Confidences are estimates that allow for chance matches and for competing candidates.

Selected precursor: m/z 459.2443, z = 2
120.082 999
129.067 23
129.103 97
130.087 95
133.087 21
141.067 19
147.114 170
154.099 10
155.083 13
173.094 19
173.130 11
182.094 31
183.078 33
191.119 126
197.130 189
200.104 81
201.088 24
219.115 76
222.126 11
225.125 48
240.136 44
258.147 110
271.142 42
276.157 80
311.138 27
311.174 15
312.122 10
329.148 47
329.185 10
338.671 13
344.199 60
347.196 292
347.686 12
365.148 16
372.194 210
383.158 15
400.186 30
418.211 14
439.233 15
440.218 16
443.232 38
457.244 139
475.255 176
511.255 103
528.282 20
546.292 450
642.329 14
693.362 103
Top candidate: (-17.03)-QLFAQAEK (firm)
Elemental formula: C42H64N10O13 | Monoisotopic mass: 916.4654 Da | Precursor mass error: +9.4 ppm | Bond coverage: 6 of 7 | Species: Homo sapiens | Stretches of unproven order: Q1-L2
Peak identities:
120.082 999 F immonium
129.067 23 none
129.103 97 y1-H2O
130.087 95 y1-NH3
133.087 21 none
141.067 19 none
147.114 170 y1
154.099 10 none
155.083 13 none
173.094 19 int AE-CO
173.130 11 none
182.094 31 none
183.078 33 int AE-H2O
191.119 126 int FA-CO
197.130 189 a2
200.104 81 int AQ
201.088 24 int AE
219.115 76 int FA
222.126 11 none
225.125 48 b2
240.136 44 none
258.147 110 y2-H2O
271.142 42 int AQA
276.157 80 y2
311.138 27 int QAE-H2O
311.174 15 none
312.122 10 none
329.148 47 int QAE
329.185 10 y3-H2O
338.671 13 y6-NH3++
344.199 60 a3
347.196 292 y3
347.686 12 none
365.148 16 none
372.194 210 b3
383.158 15 none
400.186 30 int AQAE
418.211 14 int FAQA
439.233 15 none
440.218 16 none
443.232 38 b4
457.244 139 y4-H2O
475.255 176 y4
511.255 103 none
528.282 20 y5-H2O
546.292 450 y5
642.329 14 b6
693.362 103 y6

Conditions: Species sampled: Homo sapiens. enzyme=trypsin. Method used for fragmentation: HCD.